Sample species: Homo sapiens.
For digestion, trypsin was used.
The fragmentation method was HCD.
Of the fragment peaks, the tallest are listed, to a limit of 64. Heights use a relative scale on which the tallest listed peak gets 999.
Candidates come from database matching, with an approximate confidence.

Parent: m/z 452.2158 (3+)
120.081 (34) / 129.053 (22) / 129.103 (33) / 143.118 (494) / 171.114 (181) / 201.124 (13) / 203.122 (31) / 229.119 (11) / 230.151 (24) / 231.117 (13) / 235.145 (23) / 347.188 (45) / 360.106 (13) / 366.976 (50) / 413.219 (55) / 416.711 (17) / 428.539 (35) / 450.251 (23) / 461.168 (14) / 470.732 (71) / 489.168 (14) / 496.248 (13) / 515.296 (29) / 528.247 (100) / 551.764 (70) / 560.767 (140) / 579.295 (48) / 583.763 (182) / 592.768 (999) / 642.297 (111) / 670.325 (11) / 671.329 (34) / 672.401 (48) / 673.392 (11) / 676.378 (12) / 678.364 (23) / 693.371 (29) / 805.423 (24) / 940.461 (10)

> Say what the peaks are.
m/z 120.081: F immonium
m/z 129.103: y1-H2O
m/z 143.118: a2
m/z 171.114: b2
m/z 201.124: int VE-CO
m/z 229.119: int VE
m/z 360.106: int EDD
m/z 413.219: y6++
m/z 428.539: y10+++
m/z 450.251: y3
m/z 470.732: y7++
m/z 496.248: y8-CH4SO++
m/z 515.296: y4-CH4SO
m/z 528.247: y8++
m/z 560.767: y9-CH4SO++
m/z 579.295: y4
m/z 583.763: y9-H2O++
m/z 592.768: y9++
m/z 642.297: y10++
m/z 678.364: y5
m/z 940.461: y7

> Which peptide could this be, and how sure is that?
1) AVEDDFVEM(+15.99)RK (prob. 0.99)